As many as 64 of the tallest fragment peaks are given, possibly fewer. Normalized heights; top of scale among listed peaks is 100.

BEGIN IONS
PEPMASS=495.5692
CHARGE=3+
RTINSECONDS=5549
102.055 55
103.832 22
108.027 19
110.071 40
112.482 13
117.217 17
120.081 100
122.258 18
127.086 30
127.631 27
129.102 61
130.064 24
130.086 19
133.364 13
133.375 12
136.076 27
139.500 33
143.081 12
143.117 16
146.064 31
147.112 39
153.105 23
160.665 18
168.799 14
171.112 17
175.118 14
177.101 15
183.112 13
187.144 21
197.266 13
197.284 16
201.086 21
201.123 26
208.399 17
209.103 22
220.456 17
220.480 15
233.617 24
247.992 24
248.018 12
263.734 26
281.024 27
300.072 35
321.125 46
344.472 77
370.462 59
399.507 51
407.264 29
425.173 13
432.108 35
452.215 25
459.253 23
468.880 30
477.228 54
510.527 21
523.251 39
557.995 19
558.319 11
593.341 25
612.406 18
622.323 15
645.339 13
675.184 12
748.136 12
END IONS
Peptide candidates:
- VETDFAAEVAAM[+15.9949]SK | 90%
Theoretical neutral mass: 1483.6865 Da; Error: -0.5 ppm; Share of listed intensity explained: 24%; Protein match: Elongation factor Ts (tsf, P0A6P3); Residues: 268-281; Measured neutral mass: 1483.686 Da; Residues the ladder does not order: V1-E8, A11-S13
Marked peaks:
y1+ 147.112
y4+ 452.215
y5+ 523.251
y6+ 622.323
y1-H2O+ 129.102
y1-NH3+ 130.086
y5-CH4SO+ 459.253
a2+ 201.123
imm. E 102.055
imm. F 120.081

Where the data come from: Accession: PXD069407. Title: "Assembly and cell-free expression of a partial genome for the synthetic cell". Conditions of this sample: material: cell-free expression reaction (PURE system); time: 16 h at 37 °C; extract: tryptic digest. The digesting enzyme was trypsin. Data were collected on Q Exactive.